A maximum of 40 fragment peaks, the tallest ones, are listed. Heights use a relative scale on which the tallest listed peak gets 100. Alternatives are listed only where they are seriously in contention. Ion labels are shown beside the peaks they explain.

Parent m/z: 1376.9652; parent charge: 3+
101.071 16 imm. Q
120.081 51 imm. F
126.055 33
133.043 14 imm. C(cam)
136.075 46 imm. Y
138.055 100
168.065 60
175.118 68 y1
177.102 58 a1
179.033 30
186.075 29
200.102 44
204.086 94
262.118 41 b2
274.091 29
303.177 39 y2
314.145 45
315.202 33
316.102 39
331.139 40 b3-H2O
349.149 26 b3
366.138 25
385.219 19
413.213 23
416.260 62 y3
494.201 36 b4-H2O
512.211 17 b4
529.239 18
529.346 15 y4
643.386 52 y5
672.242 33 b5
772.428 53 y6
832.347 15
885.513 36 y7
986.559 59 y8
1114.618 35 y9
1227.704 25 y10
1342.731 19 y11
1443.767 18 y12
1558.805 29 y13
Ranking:
  [Carbamidomethyl]-FGSYC[Carbamidomethyl]PTTC[Carbamidomethyl]GISDFLNSYQTDVDTDLQTLENILQR - favoured, 75%
Observed mass: 4127.874 Da

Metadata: The sample derives from Rattus norvegicus. Recorded for this sample: method: nanoLC-MS/MS, data-dependent acquisition, label-free. Digestion of the proteins employed trypsin.